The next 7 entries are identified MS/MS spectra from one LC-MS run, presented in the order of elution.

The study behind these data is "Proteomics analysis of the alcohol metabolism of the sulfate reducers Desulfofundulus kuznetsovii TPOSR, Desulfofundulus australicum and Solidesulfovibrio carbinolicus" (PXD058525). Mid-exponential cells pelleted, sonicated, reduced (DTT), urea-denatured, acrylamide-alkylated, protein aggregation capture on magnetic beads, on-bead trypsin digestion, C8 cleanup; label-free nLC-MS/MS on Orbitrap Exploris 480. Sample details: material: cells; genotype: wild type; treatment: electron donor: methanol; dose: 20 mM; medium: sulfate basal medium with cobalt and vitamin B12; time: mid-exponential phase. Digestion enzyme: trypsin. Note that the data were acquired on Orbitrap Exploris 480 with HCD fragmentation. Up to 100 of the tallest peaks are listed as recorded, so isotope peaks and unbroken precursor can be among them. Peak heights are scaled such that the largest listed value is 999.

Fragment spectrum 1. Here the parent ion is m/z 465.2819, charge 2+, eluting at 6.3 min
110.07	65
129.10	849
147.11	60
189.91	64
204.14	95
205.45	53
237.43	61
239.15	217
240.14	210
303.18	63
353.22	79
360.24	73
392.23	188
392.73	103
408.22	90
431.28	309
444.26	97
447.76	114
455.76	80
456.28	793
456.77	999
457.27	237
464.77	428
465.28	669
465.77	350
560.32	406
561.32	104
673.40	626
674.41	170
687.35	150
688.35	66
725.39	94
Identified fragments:
147.11 → y1 +K
360.24 → y3 +GR
431.28 → y4 +A
560.32 → y5 +E
673.40 → y6 +I
392.23 → b7 2+
129.10 → y1-H2O
239.15 → b2-H2O
240.14 → b2-NH3
353.22 → b3-NH3
456.28 → prec-H2O 2+
456.77 → prec-NH3 2+
465.28 → prec 2+
392.73 → b7 2+ 13C
457.27 → prec-NH3 2+ 13C
674.41 → y6 13C
Possible identities:
1) QKIEAGRK, probability 99%
Backbone bonds with an ion: 5 of 7

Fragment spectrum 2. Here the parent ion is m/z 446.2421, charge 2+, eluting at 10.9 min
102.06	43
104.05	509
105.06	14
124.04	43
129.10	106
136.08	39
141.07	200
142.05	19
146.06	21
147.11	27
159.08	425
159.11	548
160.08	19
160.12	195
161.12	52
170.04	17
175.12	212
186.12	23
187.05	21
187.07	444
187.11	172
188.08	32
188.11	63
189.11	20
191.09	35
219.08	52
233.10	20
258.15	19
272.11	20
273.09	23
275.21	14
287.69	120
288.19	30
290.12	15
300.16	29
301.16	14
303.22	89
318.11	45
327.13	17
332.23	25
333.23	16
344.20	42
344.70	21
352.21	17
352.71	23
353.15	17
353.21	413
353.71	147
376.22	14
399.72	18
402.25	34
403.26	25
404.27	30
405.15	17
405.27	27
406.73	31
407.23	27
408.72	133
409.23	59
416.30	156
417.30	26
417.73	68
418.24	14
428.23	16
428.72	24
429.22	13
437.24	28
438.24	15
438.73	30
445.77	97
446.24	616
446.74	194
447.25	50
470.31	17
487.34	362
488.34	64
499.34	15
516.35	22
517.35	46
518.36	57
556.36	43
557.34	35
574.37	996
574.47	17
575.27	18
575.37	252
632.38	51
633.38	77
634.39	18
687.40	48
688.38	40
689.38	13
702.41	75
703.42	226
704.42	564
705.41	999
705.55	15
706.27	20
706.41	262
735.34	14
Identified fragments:
175.12 → y1 +R
303.22 → y2 +K
416.30 → y3 +L
487.34 → y4 +A
574.37 → y5 +S
287.69 → y5 2+
705.41 → y6 +M
353.21 → y6 2+
417.73 → y7 2+ +E
187.07 → b2 +GE
318.11 → b3 +M
405.15 → b4 +S
470.31 → y4-NH3
556.36 → y5-H2O
557.34 → y5-NH3
687.40 → y6-H2O
688.38 → y6-NH3
344.20 → y6-H2O 2+
344.70 → y6-NH3 2+
408.72 → y7-H2O 2+
159.08 → a2
290.12 → a3
437.24 → prec-H2O 2+
446.24 → prec 2+
191.09 → internal MS-CO
219.08 → internal MS
102.06 → imm. E
104.05 → imm. M
105.06 → imm. M 13C
160.08 → a2 13C
188.08 → b2 13C
288.19 → y5 2+ 13C
353.71 → y6 2+ 13C
409.23 → y7-H2O 2+ 13C
417.30 → y3 13C
446.74 → prec 2+ 13C
447.25 → prec 2+ 13C2
488.34 → y4 13C
575.37 → y5 13C
689.38 → y6-NH3 13C
706.41 → y6 13C
Possible identities:
1) GEMSALKR, probability 99%
Backbone bonds with an ion: 7 of 7
Probably mixed in: SVADLAGKK, 2+, precursor 444.76. Ions: y1 147.11, b2 187.11, b3 258.15, y2 275.21, y3 332.23, y5 516.35, y7 702.41

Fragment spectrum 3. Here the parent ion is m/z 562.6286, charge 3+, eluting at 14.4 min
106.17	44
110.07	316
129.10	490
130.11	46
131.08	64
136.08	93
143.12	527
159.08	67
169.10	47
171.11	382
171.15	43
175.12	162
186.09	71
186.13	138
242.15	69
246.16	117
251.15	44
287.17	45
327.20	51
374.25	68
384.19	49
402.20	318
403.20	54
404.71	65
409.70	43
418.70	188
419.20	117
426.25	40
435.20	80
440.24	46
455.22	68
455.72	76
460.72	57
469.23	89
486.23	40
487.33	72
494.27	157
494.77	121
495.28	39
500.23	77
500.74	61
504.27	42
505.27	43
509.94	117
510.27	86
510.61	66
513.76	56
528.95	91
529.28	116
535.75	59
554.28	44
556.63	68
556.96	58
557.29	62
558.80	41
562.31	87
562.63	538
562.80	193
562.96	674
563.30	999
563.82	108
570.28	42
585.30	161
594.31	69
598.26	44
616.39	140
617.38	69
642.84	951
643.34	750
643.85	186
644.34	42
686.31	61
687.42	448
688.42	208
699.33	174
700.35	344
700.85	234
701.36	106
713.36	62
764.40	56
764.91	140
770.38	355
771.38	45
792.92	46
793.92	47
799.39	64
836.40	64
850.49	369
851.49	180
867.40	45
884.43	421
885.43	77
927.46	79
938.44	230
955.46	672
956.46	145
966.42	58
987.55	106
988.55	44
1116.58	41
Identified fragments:
175.12 → y1 +R
374.25 → y3 +AK
487.33 → y4 +L
616.39 → y5 +E
687.42 → y6 +A
850.49 → y7 +Y
987.55 → y8 +H
494.27 → y8 2+
1116.58 → y9 +E
558.80 → y9 2+
594.31 → y10 2+ +A
642.84 → y11 2+ +P
700.35 → y12 2+ +D
764.40 → y13 2+ +K
509.94 → y13 3+
792.92 → y14 2+ +G
528.95 → y14 3+
159.08 → b2 +TG
287.17 → b3 +K
402.20 → b4 +D
570.28 → b6 +PA
699.33 → b7 +E
836.40 → b8 +H
418.70 → b8 2+
500.23 → b9 2+ +Y
535.75 → b10 2+ +A
585.30 → y10-H2O 2+
384.19 → b4-H2O
409.70 → b8-H2O 2+
131.08 → a2
556.63 → prec-H2O 3+
562.63 → prec 3+
169.10 → internal PA
186.13 → internal GK
435.20 → internal PAEH
598.26 → internal PAEHY
110.07 → imm. H
136.08 → imm. Y
403.20 → b4 13C
419.20 → b8 2+ 13C
494.77 → y8 2+ 13C
495.28 → y8 2+ 13C2
510.27 → y13 3+ 13C
510.61 → y13 3+ 13C2
529.28 → y14 3+ 13C
556.96 → prec-H2O 3+ 13C
562.96 → prec 3+ 13C
563.30 → prec 3+ 13C2
643.34 → y11 2+ 13C
643.85 → y11 2+ 13C2
644.34 → y11 2+ 13C3
688.42 → y6 13C
700.85 → y12 2+ 13C
988.55 → y8 13C
Possible identities:
1) TGKDPAEHYAELAKR, probability 98%
Backbone bonds with an ion: 13 of 14

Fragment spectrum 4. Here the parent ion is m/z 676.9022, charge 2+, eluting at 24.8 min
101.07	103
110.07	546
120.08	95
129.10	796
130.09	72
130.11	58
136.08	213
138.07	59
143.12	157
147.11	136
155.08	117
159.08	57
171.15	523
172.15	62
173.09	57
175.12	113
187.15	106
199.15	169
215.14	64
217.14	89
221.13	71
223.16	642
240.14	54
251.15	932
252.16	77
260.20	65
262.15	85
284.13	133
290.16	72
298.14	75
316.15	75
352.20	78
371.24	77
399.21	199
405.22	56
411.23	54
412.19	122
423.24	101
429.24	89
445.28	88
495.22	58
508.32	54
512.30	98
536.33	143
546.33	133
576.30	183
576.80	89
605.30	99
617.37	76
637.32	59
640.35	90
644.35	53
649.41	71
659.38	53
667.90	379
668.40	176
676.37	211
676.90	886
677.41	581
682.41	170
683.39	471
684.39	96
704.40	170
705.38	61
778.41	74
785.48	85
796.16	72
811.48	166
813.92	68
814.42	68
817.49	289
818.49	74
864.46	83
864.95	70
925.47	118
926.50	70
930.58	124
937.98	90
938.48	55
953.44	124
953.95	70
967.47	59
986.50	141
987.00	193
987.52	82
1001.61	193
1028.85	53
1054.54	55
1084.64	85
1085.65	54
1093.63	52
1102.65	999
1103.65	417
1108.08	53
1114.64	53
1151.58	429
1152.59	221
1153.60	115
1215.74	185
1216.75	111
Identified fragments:
147.11 → y1 +K
260.20 → y2 +L
445.28 → y4 +GQ
546.33 → y5 +T
617.37 → y6 +A
704.40 → y7 +S
817.49 → y8 +L
930.58 → y9 +I
1001.61 → y10 +A
1102.65 → y11 +T
1215.74 → y12 +L
251.15 → b2 +HL
352.20 → b3 +T
423.24 → b4 +A
536.33 → b5 +I
649.41 → b6 +L
129.10 → y1-H2O
130.09 → y1-NH3
1084.64 → y11-H2O
405.22 → b4-H2O
223.16 → a2
508.32 → a5
667.90 → prec-H2O 2+
676.90 → prec 2+
101.07 → imm. Q
110.07 → imm. H
130.11 → y1-H2O 13C
252.16 → b2 13C
668.40 → prec-H2O 2+ 13C
677.41 → prec 2+ 13C
818.49 → y8 13C
1085.65 → y11-H2O 13C
1103.65 → y11 13C
1216.75 → y12 13C
Possible identities:
1) HLTAILSATGQLK, probability 99%
Backbone bonds with an ion: 11 of 12
Probably mixed in: VVPGEQTYYKGGKPFTAFEKPENEGLIHSR, 5+, precursor 676.55. Ions: y1 175.12, b2 199.15, y2 262.15, y3 399.21, y4 512.30, y6 682.41, y9 1054.54, y10 1151.58

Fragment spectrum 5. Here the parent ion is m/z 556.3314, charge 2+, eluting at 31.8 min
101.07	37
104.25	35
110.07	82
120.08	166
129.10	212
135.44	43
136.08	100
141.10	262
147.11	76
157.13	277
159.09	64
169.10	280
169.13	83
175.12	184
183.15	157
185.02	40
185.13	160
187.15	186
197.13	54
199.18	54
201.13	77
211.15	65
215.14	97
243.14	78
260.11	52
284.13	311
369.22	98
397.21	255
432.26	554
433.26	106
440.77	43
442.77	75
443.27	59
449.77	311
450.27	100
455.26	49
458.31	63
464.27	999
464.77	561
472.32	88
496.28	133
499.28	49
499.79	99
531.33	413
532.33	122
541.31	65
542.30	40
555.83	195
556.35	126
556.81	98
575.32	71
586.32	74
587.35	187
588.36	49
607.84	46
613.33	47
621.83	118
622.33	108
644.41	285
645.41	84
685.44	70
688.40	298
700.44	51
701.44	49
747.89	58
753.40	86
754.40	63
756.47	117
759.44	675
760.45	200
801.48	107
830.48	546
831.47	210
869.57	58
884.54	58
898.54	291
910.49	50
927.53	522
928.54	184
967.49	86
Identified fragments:
175.12 → y1 +R
432.26 → y4 +GSL
531.33 → y5 +V
644.41 → y6 +L
759.44 → y7 +D
830.48 → y8 +A
927.53 → y9 +P
464.27 → y9 2+
499.79 → y10 2+ +A
185.13 → b2 +LA
455.26 → y9-H2O 2+
157.13 → a2
141.10 → internal AP-CO
169.10 → internal AP
201.13 → internal SL
284.13 → internal PAD
397.21 → internal PADL
496.28 → internal PADLV
433.26 → y4 13C
464.77 → y9 2+ 13C
532.33 → y5 13C
928.54 → y9 13C
Possible identities:
1) LAPADLVGSLR, probability 99%
Backbone bonds with an ion: 8 of 10
Probably mixed in: RSPLSPDVDLEVLAR, 3+, precursor 556.31. Ions: y4 458.31, b5 541.31, y5 587.35, y6 700.44, b9 967.49

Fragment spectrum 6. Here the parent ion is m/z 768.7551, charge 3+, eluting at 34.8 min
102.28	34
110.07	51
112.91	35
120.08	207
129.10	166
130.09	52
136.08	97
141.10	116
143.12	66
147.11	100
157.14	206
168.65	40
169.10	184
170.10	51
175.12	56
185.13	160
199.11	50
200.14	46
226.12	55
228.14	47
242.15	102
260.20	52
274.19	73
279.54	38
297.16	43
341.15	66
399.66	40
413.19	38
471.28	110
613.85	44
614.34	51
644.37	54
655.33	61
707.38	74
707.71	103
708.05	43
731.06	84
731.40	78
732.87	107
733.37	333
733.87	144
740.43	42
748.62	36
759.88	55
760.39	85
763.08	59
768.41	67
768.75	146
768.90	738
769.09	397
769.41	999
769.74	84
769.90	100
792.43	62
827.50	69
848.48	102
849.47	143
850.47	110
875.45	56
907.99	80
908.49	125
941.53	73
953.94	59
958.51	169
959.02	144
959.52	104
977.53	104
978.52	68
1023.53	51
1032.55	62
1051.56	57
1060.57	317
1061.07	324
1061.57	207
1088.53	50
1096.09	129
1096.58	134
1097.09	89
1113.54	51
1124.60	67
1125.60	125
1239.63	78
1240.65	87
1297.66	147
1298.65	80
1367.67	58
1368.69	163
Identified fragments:
147.11 → y1 +K
260.20 → y2 +L
827.50 → y8
941.53 → y10 +GG
471.28 → y10 2+
613.85 → y13 2+ +LGD
907.99 → y18 2+
958.51 → y19 2+ +T
1060.57 → y21 2+ +GF
707.38 → y21 3+
1096.09 → y22 2+ +A
731.06 → y22 3+
185.13 → b2 +LA
242.15 → b3 +G
129.10 → y1-H2O
130.09 → y1-NH3
1023.53 → y20-NH3 2+
1051.56 → y21-H2O 2+
157.14 → a2
763.08 → prec-NH3 3+
226.12 → internal GPA
120.08 → imm. F
614.34 → y13 2+ 13C
707.71 → y21 3+ 13C
731.40 → y22 3+ 13C
908.49 → y18 2+ 13C
959.02 → y19 2+ 13C
959.52 → y19 2+ 13C2
1061.07 → y21 2+ 13C
1061.57 → y21 2+ 13C2
1096.58 → y22 2+ 13C
1097.09 → y22 2+ 13C2
Possible identities:
1) LAGFTGFRLDLGDGGPAKDGVLK, probability 90%
Backbone bonds with an ion: 10 of 22

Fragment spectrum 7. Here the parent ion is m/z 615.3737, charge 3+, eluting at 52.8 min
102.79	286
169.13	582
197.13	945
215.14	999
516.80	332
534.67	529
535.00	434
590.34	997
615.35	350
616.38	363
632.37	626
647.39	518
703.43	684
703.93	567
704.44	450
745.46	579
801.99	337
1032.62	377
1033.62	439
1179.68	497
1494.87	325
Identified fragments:
632.37 → y5
745.46 → y6 +I
1032.62 → y9 +SSL
516.80 → y9 2+
1179.68 → y10 +F
590.34 → y10 2+
703.43 → y12 2+ +IL
215.14 → a2
169.13 → internal PV-CO
197.13 → internal PV
703.93 → y12 2+ 13C
704.44 → y12 2+ 13C2
1033.62 → y9 13C
Possible identities:
1) ELPVILFSSLITDKLR, probability 90%
Backbone bonds with an ion: 5 of 15